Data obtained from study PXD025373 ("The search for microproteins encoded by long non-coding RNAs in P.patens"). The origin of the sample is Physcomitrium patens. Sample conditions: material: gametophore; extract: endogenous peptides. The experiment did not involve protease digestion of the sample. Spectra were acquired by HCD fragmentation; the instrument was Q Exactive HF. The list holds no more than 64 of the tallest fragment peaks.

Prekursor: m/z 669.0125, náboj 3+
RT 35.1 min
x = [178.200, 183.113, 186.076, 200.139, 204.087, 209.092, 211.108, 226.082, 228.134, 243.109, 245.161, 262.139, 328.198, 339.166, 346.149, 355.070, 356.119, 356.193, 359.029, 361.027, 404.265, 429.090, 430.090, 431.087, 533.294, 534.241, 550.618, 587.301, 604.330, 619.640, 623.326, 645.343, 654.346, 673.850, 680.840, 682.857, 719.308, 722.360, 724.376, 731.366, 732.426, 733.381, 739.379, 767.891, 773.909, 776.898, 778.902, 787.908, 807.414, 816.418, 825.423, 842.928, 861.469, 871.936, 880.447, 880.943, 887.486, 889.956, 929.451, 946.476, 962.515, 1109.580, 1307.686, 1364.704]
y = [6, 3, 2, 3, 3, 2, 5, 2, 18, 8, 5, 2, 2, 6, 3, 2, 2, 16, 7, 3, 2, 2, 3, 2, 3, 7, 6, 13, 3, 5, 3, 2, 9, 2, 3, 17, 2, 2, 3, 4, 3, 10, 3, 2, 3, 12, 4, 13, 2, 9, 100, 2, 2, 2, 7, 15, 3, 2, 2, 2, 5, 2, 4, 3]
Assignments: y5 = 533.29, y6 +A = 604.33, y7 +K = 732.43, y8 +E = 861.47, y9 +T = 962.52, y10 +F = 1109.58, y12 +PT = 1307.69, y12^2 = 654.35, y13 +G = 1364.70, y13^2 = 682.86, y14^2 +T = 733.38, y15^2 +S = 776.90, y16^2 +P = 825.42, y16^3 = 550.62, y18^2 +NQ = 946.48, b2 +LN = 228.13, b3 +Q = 356.19, y6-17 = 587.30, y12-18^2 = 645.34, y13-18^2 = 673.85, y14-18^2 = 724.38, y15-18^2 = 767.89, y16-18^2 = 816.42, y17-18^2 = 880.45, y17-17^2 = 880.94, b2-17 = 211.11, b3-17 = 339.17, a2 = 200.14, a3 = 328.20, internal NQ = 243.11
ID: LNQPSTGPTFTEKAKDTLG, confident
Modifications: none | Monoisotopic mass: 2004.0164 Da | Precursor error: -0.4 ppm | Cleavages seen: 13 of 18 | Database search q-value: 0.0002 | Source protein: Uncharacterized protein (LOC112287689, A0A7I4A3M9) | Location: 400-418